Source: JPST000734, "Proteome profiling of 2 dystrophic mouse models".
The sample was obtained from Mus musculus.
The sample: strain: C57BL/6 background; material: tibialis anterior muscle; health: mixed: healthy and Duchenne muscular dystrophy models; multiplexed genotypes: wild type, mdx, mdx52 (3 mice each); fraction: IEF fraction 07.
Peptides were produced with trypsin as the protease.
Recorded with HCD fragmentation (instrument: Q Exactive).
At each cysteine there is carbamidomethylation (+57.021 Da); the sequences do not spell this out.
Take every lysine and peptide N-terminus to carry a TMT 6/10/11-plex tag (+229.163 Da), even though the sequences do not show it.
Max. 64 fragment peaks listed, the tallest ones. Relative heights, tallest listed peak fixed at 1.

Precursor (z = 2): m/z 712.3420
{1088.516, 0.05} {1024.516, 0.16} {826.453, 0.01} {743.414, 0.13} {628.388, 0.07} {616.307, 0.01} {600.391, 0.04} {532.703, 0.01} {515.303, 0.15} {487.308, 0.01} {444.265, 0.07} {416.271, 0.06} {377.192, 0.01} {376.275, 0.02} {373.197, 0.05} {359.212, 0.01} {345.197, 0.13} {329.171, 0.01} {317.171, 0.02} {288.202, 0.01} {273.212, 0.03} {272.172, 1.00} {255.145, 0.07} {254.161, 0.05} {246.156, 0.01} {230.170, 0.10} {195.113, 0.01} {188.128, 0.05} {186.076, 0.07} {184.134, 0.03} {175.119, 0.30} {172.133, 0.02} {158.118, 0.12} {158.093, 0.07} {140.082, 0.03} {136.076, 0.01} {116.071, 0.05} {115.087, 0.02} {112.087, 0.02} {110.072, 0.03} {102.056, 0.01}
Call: DVAIDM(+15.99)M(+15.99)DPR
How sure: 0.99
Competing matches: none
PTMs: oxidation on M6 and oxidation on M7
Monoisotopic mass: 1422.6686 Da
Cleavages seen: 7 of 9
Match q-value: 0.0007
Neutral mass: 1422.669 Da
Matched peaks: 112.087 -> imm R-NH3; 158.093 -> y1-NH3+; 175.119 -> y1+; 230.170 -> whole tag; 254.161 -> y2-H2O+; 255.145 -> y2-NH3+; 272.172 -> y2+; 345.197 -> b1+; 416.271 -> a2+; 444.265 -> b2+; 487.308 -> a3+; 515.303 -> b3+; 600.391 -> a4+; 628.388 -> b4+; 743.414 -> b5+; 826.453 -> b6-CH4SO+; 1088.516 -> b8-CH4SO+